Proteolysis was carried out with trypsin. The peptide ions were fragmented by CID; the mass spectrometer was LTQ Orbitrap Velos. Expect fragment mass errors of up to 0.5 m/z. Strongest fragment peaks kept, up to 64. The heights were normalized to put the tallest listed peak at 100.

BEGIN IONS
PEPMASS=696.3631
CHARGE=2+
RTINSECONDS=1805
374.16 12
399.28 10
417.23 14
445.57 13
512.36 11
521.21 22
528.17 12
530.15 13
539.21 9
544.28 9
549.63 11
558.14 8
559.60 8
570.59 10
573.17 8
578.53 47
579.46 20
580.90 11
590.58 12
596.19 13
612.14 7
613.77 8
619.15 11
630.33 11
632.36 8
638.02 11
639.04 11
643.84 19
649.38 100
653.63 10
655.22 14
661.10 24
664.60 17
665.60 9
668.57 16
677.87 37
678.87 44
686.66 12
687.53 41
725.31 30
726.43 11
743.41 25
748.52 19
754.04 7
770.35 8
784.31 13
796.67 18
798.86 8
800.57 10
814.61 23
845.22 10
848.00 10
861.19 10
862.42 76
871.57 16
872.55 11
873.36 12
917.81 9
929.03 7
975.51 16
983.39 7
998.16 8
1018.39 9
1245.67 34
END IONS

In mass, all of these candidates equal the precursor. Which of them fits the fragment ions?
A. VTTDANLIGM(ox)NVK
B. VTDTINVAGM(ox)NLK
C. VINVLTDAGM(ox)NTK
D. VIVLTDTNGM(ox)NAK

The answer is B. Tally of matched b and y ions: 4 for A, 17 for B, 3 for C and 2 for D.

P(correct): 99%
What each peak is:
649.38: y6
862.42: y8
578.53: y5
687.53: prec-H2O++
1245.67: b12
725.31: b7-H2O
743.41: b7
814.61: b8
521.21: y4
579.46: y5 isotope
748.52: y7
975.51: y9
871.57: b9
417.23: b4
374.16: y3
512.36: b5-H2O
399.28: b4-H2O
1018.39: b10
632.36: y6-NH3